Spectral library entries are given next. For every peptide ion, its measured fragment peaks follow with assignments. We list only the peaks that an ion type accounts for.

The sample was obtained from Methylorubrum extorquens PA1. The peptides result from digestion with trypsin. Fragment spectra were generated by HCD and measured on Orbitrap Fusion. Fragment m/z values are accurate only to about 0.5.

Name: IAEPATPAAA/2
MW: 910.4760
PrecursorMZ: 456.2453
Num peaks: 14
157.15 44 a2
161.07 100 y2
185.12 74 b2
232.09 9 y3
311.20 9 y4-H2O
314.13 18 b3
329.14 89 y4
383.25 17 a4
430.26 12 y5
482.33 25 b5
580.31 9 y7-H2O
583.29 73 b6
584.42 13 b6 M+1
598.44 9 y7
Match probability: 99%

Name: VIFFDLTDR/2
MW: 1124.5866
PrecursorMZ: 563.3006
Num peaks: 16
120.24 34 F immonium
175.11 14 y1
185.17 100 a2
213.12 46 b2
290.19 3 y2
360.11 8 b3
391.22 6 y3
504.23 25 y4
505.29 2 y4 M+1
619.28 45 y5
620.34 5 y5 M+1
766.47 44 y6
767.47 7 y6 M+1
913.57 79 y7
914.57 29 y7 M+1
1026.62 4 y8
Match probability: 99%

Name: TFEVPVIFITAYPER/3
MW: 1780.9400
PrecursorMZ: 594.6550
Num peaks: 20
120.27 68 F immonium
175.17 13 y1
221.14 100 a2
249.09 30 b2
378.13 37 b3
401.27 37 y3
459.23 14 b4-H2O
467.69 14 b8++
477.09 9 b4
564.27 51 y4
574.29 12 b5
635.31 93 y5
636.33 16 y5 M+1
673.37 11 b6
736.51 89 y6
786.66 18 b7
849.54 42 y7
850.54 22 y7 M+1
996.65 23 y8
997.67 16 y8 M+1
Match probability: 99%

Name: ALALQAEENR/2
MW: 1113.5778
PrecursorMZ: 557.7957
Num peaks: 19
157.10 100 a2 or y1-H2O
175.19 16 y1
185.11 82 b2
272.10 15 y2-NH3
289.25 8 y2
364.80 18 y6-H2O++
369.18 6 b4
401.16 7 y3-NH3
430.31 10 y7++
465.78 35 y8++
547.26 17 y4
618.33 71 y5
728.32 12 y6-H2O
729.35 19 y6-NH3
746.38 60 y6
747.54 8 y6 M+1
859.57 17 y7
860.65 7 y7 M+1
930.54 55 y8
Match probability: 99%

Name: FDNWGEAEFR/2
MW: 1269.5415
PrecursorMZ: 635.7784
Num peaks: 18
157.03 9 y1-H2O
159.07 16 W immonium
175.11 11 y1
235.22 9 a2
262.98 24 b2
322.16 31 y2
349.06 6 a3
377.05 29 b3
378.01 7 b3 M+1
451.32 12 y3
522.08 18 y4
522.89 5 y4 M+1
535.30 13 a4
651.44 17 y5
708.43 100 y6
709.45 30 y6 M+1
894.50 27 y7
1123.55 6 y9
Match probability: 99%

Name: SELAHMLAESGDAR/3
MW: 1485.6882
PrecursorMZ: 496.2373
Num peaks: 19
110.22 15 H immonium
175.10 29 y1
189.09 56 a2
217.13 34 b2
228.21 19 y2-H2O
246.17 100 y2
418.28 37 y4
475.23 24 y9++
505.32 62 y5
506.29 19 y5 M+1
538.34 17 b5
634.35 23 y6
669.45 19 b6
705.41 34 y7
764.47 61 b7-H2O
765.48 29 b7-H2O M+1
818.55 16 y8
835.47 31 b8-H2O
836.55 20 b8-H2O M+1
Match probability: 99%